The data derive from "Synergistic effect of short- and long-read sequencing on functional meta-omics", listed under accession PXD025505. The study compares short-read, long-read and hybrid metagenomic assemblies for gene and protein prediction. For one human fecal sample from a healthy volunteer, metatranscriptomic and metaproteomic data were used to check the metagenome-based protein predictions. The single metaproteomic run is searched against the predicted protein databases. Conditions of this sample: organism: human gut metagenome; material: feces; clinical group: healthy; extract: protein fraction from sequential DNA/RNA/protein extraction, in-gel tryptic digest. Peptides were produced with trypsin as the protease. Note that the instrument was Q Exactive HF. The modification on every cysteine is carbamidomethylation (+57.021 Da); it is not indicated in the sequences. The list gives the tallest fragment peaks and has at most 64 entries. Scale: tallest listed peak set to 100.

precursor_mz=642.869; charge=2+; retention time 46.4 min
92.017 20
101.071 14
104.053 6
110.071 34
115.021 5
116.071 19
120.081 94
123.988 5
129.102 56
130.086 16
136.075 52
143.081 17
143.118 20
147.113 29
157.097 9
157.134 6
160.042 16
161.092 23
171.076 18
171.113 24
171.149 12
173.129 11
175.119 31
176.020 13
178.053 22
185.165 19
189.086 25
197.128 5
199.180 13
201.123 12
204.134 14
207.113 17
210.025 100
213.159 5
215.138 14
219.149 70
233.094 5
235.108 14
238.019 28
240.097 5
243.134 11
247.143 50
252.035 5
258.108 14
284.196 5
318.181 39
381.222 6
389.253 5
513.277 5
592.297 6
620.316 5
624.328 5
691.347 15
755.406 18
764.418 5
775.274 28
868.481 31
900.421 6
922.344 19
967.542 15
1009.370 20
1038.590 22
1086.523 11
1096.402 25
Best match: FVAVLIEHTAGK (99%)
Share of listed intensity explained: 38% | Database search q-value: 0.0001
Marked peaks:
92.017 20 unassigned
101.071 14 unassigned
104.053 6 unassigned
110.071 34 imm(H)
115.021 5 unassigned
116.071 19 unassigned
120.081 94 imm(F)
123.988 5 unassigned
129.102 56 y1-H2O
130.086 16 y1-NH3
136.075 52 unassigned
143.081 17 unassigned
143.118 20 unassigned
147.113 29 y1
157.097 9 unassigned
157.134 6 unassigned
160.042 16 unassigned
161.092 23 unassigned
171.076 18 unassigned
171.113 24 unassigned
171.149 12 unassigned
173.129 11 unassigned
175.119 31 unassigned
176.020 13 unassigned
178.053 22 unassigned
185.165 19 unassigned
189.086 25 unassigned
197.128 5 unassigned
199.180 13 unassigned
201.123 12 unassigned
204.134 14 y2
207.113 17 unassigned
210.025 100 unassigned
213.159 5 unassigned
215.138 14 unassigned
219.149 70 a2
233.094 5 unassigned
235.108 14 unassigned
238.019 28 unassigned
240.097 5 unassigned
243.134 11 unassigned
247.143 50 b2
252.035 5 unassigned
258.108 14 unassigned
284.196 5 internal AVL
318.181 39 b3
381.222 6 unassigned
389.253 5 unassigned
513.277 5 y5
592.297 6 unassigned
620.316 5 unassigned
624.328 5 unassigned
691.347 15 unassigned
755.406 18 y7
764.418 5 unassigned
775.274 28 unassigned
868.481 31 y8
900.421 6 unassigned
922.344 19 unassigned
967.542 15 unassigned
1009.370 20 unassigned
1038.590 22 y10
1086.523 11 unassigned
1096.402 25 unassigned